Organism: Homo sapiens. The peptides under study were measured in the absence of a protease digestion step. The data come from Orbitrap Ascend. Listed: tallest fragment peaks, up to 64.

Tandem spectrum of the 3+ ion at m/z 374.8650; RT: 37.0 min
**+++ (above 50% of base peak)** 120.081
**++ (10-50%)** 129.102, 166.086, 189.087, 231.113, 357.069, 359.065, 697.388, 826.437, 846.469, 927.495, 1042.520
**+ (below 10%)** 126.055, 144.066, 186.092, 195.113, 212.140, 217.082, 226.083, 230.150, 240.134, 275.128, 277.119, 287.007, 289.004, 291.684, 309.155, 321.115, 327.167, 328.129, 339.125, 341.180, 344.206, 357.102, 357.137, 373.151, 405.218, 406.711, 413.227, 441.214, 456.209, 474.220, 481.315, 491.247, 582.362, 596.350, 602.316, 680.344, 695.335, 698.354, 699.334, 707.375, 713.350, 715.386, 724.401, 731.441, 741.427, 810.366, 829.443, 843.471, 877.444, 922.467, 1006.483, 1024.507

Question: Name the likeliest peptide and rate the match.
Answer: DTKEKINQF
Match probability: 99%

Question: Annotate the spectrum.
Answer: 120.081 [Imm-F]; 166.086 [y1]; 189.087 [a2]; 697.388 [b6-H2O]; 474.220 [b4]; 456.209 [b4-H2O]; 829.443 [b7]; 217.082 [b2]; 277.119 [y2-NH3]; 406.711 [b7-NH3++]; 327.167 [b3-H2O]; 602.316 [b5]

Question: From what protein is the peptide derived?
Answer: Intraflagellar transport protein 74 homolog (IFT74, Q96LB3), residues 328 to 336.

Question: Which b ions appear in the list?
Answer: b2, b4, b5 and b7.

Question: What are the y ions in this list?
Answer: y1.